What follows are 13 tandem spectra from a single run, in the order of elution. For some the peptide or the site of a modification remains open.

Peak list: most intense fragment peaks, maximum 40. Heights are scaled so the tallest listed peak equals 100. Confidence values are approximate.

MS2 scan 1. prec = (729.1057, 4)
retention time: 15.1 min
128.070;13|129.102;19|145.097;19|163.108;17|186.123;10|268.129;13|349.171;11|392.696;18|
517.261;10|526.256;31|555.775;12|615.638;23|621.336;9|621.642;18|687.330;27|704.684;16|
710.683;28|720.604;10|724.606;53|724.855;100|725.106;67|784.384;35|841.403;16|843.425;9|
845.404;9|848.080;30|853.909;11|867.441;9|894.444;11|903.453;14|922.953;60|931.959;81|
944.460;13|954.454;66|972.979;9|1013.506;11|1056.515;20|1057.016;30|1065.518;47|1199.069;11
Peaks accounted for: none made
Candidate sequences: unassigned
Measured neutral mass: 2912.394 Da

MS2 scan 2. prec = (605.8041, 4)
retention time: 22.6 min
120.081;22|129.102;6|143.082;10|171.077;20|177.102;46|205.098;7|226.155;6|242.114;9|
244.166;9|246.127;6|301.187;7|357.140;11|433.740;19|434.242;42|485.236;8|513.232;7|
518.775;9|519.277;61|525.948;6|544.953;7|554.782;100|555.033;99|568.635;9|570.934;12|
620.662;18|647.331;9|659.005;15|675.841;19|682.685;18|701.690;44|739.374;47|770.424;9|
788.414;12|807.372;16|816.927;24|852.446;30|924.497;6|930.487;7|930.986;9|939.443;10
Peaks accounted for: 120.081 immonium F; 129.102 y1-H2O; 143.082 P(+15.99)G-CO internal; 171.077 P(+15.99)G internal; 177.102 a2; 205.098 b2; 226.155 y2-H2O; 242.114 P(+15.99)GA internal; 244.166 y2; 301.187 y3; 357.140 P(+15.99)GAD internal; 513.232 P(+15.99)GADGV internal; 525.948 y17^3; 544.953 y18^3; 554.782 y25^4; 555.033 y25^4 13C; 568.635 y19^3; 620.662 y21^3; 647.331 y14^2; 659.005 y22^3; 675.841 y15^2; 682.685 y23^3; 701.690 y24^3; 739.374 y25^3; 788.414 y17^2; 816.927 y18^2; 852.446 y19^2; 930.487 y21^2; 930.986 y21^2 13C; 939.443 b21-NH3^2
Candidate sequences:
- GFP(+15.99)GADGVAGPKGPSGERGAP(+15.99)GPAGPK, probability 60%
Measured neutral mass: 2419.187 Da

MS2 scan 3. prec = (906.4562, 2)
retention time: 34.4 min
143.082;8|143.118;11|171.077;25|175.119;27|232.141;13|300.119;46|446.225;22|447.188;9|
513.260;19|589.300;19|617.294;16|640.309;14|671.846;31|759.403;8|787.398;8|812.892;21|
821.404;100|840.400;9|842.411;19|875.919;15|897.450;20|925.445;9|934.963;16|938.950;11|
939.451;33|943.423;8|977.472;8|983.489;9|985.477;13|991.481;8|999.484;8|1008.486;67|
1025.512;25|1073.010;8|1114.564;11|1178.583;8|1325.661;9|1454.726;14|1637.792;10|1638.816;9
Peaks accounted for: 143.082 P(+15.99)G-CO internal; 143.118 a2; 171.077 P(+15.99)G internal; 175.119 y1; 300.119 P(+15.99)GE internal; 447.188 P(+15.99)GEF internal; 513.260 y10^2; 589.300 a6; 617.294 b6; 671.846 y13^2; 759.403 a8; 787.398 b8; 812.892 y16-NH3^2; 821.404 y16^2; 897.450 p-H2O^2; 939.451 b10-H2O; 1008.486 y10-NH3; 1025.512 y10; 1178.583 y12-NH3; 1325.661 y13-NH3; 1637.792 b17
Candidate sequences:
- GLP(+15.99)GEFGLP(+15.99)GP(+15.99)AGPRGER, probability 20%
- GLP(+15.99)GEFGLP(+15.99)GPAGP(+15.99)RGER, probability 20%
Measured neutral mass: 1810.898 Da

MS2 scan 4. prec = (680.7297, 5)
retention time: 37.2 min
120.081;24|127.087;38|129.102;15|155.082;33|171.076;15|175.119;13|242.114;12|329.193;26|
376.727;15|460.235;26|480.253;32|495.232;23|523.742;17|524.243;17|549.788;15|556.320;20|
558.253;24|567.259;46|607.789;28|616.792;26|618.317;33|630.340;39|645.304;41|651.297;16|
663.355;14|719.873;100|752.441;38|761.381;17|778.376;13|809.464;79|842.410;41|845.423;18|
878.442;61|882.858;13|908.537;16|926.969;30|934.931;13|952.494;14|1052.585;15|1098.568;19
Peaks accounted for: 120.081 immonium F; 175.119 y1; 242.114 P(+15.99)GA internal; 480.253 y16^3; 549.788 y12^2; 618.317 y20^3; 663.355 y15^2; 719.873 y16^2; 842.410 y9; 878.442 y19^2; 926.969 y20^2; 952.494 y10-H2O; 1098.568 y12
Candidate sequences:
- GNDGAVGAAGPP(+15.99)GPTGPTGPP(+15.99)GFP(+15.99)GAVGAKGEAGPQGAR, probability 30%
Measured neutral mass: 3398.612 Da

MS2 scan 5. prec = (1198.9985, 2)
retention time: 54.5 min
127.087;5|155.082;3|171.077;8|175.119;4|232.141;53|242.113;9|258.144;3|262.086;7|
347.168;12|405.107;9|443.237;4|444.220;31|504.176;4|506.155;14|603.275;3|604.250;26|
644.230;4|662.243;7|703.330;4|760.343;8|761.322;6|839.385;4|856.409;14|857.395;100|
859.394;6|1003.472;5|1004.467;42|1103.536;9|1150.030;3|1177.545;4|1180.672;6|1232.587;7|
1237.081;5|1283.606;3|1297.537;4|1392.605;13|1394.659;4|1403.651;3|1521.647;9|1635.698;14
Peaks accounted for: 127.087 PG-CO internal; 155.082 PG internal; 175.119 y1; 232.141 y2; 258.144 b3; 262.086 TC(+57.02) internal; 347.168 y3; 405.107 C(+57.02)ED internal; 444.220 y4; 504.176 C(+57.02)EDV internal; 506.155 TC(+57.02)ED internal; 604.250 y5; 644.230 b6-H2O; 662.243 b6; 703.330 y6; 760.343 y7; 761.322 b7; 857.395 y8; 1004.467 y9; 1103.536 y10; 1232.587 y11; 1392.605 y12; 1521.647 y13; 1635.698 y14
Candidate sequences:
- GVTC(+57.02)EDVNEC(+57.02)EVFPGVC(+57.02)PN(+0.98)GR picked at isotope +1, probability 90%
PTMs: carbamidomethylation on C4, carbamidomethylation on C10, carbamidomethylation on C17 and deamidation on N19
Measured neutral mass: 2395.982 Da (M+1 peak)
Residues the ladder does not order: G1-T3, C4-D6

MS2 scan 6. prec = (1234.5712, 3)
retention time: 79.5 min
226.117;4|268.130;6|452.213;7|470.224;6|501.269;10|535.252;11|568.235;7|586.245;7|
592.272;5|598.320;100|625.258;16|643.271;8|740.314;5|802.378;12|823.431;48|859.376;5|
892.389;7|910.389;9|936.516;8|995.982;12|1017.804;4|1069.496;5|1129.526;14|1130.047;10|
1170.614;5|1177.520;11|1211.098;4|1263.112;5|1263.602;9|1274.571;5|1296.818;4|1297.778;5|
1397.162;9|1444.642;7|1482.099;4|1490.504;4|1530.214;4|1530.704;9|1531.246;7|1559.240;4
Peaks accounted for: 226.117 PQ internal; 268.130 GPP(+15.99) internal; 452.213 PPQE internal; 501.269 y4; 535.252 PP(+15.99)GPP(+15.99)G internal; 568.235 b7-H2O; 586.245 b7; 598.320 y5; 625.258 b8-H2O; 643.271 b8; 740.314 b9; 823.431 y7; 892.389 b11-H2O; 910.389 b11; 936.516 y8; 995.982 y18^2; 1129.526 y21^2; 1170.614 y10; 1177.520 b14; 1263.112 y24^2; 1274.571 b15; 1444.642 b17; 1530.214 y30^2; 1530.704 y30^2 13C
Candidate sequences:
- TGDSGPAGPP(+15.99)GPP(+15.99)GPP(+15.99)GP(+15.99)PGPPSGGYDFSFLPQPPQEK, probability 20%
- TGDSGPAGPP(+15.99)GP(+15.99)PGPP(+15.99)GPP(+15.99)GPPSGGYDFSFLPQPPQEK, probability 20%
Measured neutral mass: 3700.692 Da

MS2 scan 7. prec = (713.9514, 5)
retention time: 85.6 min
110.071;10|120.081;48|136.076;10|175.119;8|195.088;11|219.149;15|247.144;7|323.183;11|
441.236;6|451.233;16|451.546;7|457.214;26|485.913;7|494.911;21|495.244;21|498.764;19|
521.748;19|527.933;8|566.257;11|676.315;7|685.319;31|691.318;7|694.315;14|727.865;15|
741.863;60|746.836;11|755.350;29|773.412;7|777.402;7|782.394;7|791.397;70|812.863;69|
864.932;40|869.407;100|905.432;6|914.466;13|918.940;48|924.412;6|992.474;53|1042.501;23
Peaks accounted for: 110.071 immonium H; 120.081 immonium F; 175.119 y1; 195.088 b2; 219.149 VF-CO internal; 247.144 VF internal; 323.183 b3; 441.236 PTEL internal; 451.233 y3; 457.214 b12^3; 494.911 b13^3; 495.244 b13^3 13C; 521.748 b9^2; 527.933 b14^3; 566.257 y4; 685.319 b12^2; 691.318 y11^2; 694.315 y5; 741.863 b13^2; 746.836 y12-NH3^2; 755.350 y12^2; 782.394 b14-H2O^2; 791.397 b14^2; 812.863 y13^2; 864.932 b15^2; 869.407 y14^2; 905.432 b8; 914.466 b16^2; 918.940 y15^2; 924.412 y7; 992.474 y16^2
Candidate sequences:
- HGKPEC(+57.02)PVHPTELVFVLDQSRDVTEQDFER picked at isotope +1, probability 99%
PTMs: carbamidomethylation on C6
Measured neutral mass: 3564.721 Da (M+1 peak)
Residues the ladder does not order: H1-G2, P4-V8, P10-E12, S20-V23, T24-E25, F28-E29

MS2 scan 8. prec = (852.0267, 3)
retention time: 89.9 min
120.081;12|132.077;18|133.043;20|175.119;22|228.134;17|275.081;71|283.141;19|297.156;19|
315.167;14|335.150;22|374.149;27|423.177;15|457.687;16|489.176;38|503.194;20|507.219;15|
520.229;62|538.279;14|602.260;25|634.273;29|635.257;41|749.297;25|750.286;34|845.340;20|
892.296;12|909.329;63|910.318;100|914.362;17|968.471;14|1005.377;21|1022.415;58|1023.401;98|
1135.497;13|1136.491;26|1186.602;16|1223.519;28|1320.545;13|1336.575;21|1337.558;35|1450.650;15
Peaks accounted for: 133.043 immonium C(cam); 175.119 y1; 228.134 IN internal; 275.081 b2; 297.156 LNS-H2O internal; 315.167 LNS internal; 335.150 y2; 374.149 b3; 489.176 b4; 503.194 NEC(+57.02)V internal; 520.229 y4; 602.260 b5; 635.257 y5; 750.286 y6; 845.340 b7; 892.296 y7-H2O; 910.318 y7; 1005.377 b8; 1023.401 y8; 1136.491 y9; 1223.519 y10; 1320.545 y11-NH3; 1337.558 y11; 1450.650 y12
Candidate sequences:
- NC(+57.02)VDINEC(+57.02)VLNSLLC(+57.02)DN(+0.98)GQC(+57.02)R, probability 90%
PTMs: carbamidomethylation on C2, carbamidomethylation on C8, carbamidomethylation on C15, deamidation on N17 and carbamidomethylation on C20
Measured neutral mass: 2553.058 Da
Residues the ladder does not order: N1-C2, N6-E7, G18-Q19

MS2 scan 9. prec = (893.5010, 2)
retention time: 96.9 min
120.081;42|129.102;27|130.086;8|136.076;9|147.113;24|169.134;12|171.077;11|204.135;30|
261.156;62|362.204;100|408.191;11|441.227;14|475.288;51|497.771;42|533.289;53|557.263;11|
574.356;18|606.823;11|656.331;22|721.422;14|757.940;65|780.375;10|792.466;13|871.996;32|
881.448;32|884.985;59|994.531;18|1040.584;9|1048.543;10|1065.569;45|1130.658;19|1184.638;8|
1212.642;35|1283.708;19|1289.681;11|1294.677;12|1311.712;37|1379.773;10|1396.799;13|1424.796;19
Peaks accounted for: 120.081 immonium F; 129.102 a1; 130.086 y1-NH3; 147.113 y1; 204.135 y2; 261.156 y3; 362.204 y4; 475.288 y5; 497.771 b8^2; 533.289 b9^2; 557.263 b4; 574.356 y6; 606.823 b10^2; 656.331 b5; 721.422 y7; 757.940 y14^2; 792.466 y8; 881.448 b7; 884.985 p-NH3^2; 994.531 b8; 1048.543 b9-NH3; 1065.569 b9; 1130.658 y11; 1184.638 a10; 1212.642 b10; 1283.708 a11; 1294.677 b11-NH3; 1311.712 b11; 1396.799 a12; 1424.796 b12
Candidate sequences:
- (+43.01)-LDERVPQIAFVITGGK, probability 70%
Measured neutral mass: 1784.987 Da

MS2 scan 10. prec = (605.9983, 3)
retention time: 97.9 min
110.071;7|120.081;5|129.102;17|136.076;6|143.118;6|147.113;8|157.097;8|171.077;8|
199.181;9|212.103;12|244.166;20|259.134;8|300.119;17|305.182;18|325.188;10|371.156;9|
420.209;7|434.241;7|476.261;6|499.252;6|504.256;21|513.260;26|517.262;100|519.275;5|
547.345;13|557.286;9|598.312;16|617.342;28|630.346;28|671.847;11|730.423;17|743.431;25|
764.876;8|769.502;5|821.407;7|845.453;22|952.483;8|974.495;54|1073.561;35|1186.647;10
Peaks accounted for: 110.071 immonium H; 129.102 y1-H2O; 147.113 y1; 157.097 GV internal; 259.134 y5^2; 300.119 PDS internal; 305.182 y3; 371.156 PDSA internal; 420.209 y4; 476.261 a5; 499.252 y5-H2O; 504.256 b5; 517.262 y5; 617.342 b6; 630.346 y6; 730.423 b7; 743.431 y7; 845.453 b8; 974.495 b9; 1073.561 b10; 1186.647 b11
Candidate sequences:
- N(-17.03)GVIHLIDEVLIPDSAK, probability 70%
Measured neutral mass: 1814.973 Da

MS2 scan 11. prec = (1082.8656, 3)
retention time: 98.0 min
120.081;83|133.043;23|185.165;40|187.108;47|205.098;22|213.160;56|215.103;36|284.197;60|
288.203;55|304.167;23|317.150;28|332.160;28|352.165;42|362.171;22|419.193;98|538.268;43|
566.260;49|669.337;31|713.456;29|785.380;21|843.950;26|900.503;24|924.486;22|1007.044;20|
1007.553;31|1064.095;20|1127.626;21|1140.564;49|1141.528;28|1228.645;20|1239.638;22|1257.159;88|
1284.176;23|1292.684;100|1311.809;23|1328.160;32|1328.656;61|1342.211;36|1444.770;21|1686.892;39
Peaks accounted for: 120.081 immonium F; 133.043 immonium C(cam); 185.165 a2; 213.160 b2; 284.197 b3; 288.203 y2; 332.160 PFS internal; 419.193 PFSS internal; 669.337 y5; 924.486 y8; 1140.564 y10; 1239.638 y11; 1328.160 y25^2; 1328.656 y25^2 13C
Candidate sequences:
- LVAFC(+57.02)PFSSSQVALENANAVSEGVVHEDLR picked at isotope +1, probability 50%
- LVAFC(+57.02)PFSSSQVALEN(+0.98)ANAVSEGVVHEDLR, probability 15%
- LVAFC(+57.02)PFSSSQVALENAN(+0.98)AVSEGVVHEDLR, probability 10%
- LVAFC(+57.02)PFSSSQ(+0.98)VALENANAVSEGVVHEDLR, probability 5%
Measured neutral mass: 3245.575 Da (M+1 peak)

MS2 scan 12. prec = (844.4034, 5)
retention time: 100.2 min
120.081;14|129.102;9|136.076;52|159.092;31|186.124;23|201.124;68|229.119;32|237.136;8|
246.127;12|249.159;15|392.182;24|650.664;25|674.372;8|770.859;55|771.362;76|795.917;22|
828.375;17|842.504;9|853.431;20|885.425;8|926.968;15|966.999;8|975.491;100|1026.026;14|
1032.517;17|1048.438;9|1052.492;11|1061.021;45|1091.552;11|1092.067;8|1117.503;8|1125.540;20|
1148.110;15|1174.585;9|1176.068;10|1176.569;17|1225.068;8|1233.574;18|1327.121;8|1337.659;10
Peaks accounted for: 120.081 immonium F; 129.102 y1-H2O; 136.076 immonium Y; 159.092 immonium W; 201.124 a2; 229.119 b2; 392.182 b3; 650.664 y16^3; 674.372 y11^2; 795.917 y13^2; 853.431 y14^2; 926.968 y15^2; 975.491 y16^2; 1032.517 y17^2; 1061.021 y18^2; 1125.540 y19^2; 1176.068 y20^2; 1176.569 y20^2 13C; 1225.068 y21-NH3^2; 1233.574 y21^2
Candidate sequences:
- DLYLASVFHATAFEWDTEGNPFDQDIYGREELRSPK picked at isotope +1, probability 90%
PTMs: none
Measured neutral mass: 4216.981 Da (M+1 peak)
Residues the ladder does not order: D1-L2, L4-W15, Q24-D25, I26-K36

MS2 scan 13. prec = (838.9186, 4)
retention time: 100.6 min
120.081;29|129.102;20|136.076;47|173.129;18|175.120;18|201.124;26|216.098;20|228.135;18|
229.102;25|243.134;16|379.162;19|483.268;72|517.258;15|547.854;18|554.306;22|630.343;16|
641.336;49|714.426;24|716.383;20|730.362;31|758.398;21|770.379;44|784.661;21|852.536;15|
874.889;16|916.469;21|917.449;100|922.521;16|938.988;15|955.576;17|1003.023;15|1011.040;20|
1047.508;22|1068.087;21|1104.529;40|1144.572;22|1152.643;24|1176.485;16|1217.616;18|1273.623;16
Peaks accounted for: 120.081 immonium F; 136.076 immonium Y; 175.120 y1; 228.135 NI internal; 243.134 IE internal; 483.268 y4; 517.258 b4; 554.306 y5; 630.343 b5; 641.336 y6; 730.362 b14^2; 758.398 b6; 770.379 y7; 916.469 b8; 917.449 y8; 1047.508 b9; 1104.529 b10; 1144.572 y10; 1217.616 b11; 1273.623 y11
Candidate sequences:
- RMTQLQGTMGLGNAIEYTIENIFESAPNPR picked at isotope +1, probability 98%
PTMs: none
Measured neutral mass: 3351.645 Da (M+1 peak)
Residues the ladder does not order: R1-Q4, G7-T8, G12-A14, I15-I19, N21-I22, P27-P29

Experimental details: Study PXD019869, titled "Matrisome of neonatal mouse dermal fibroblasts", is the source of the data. The sample was prepared from Mus musculus. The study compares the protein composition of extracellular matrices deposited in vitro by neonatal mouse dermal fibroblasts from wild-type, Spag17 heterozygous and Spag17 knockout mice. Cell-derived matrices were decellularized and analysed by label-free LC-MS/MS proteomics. Sample details: material: extracellular matrix deposited by neonatal dermal fibroblasts; genotype: wild type; extract: decellularized matrix, urea solubilized, deglycosylated, Lys-C/trypsin digest. Proteins were digested with trypsin. For these measurements the instrument was LTQ Orbitrap Velos.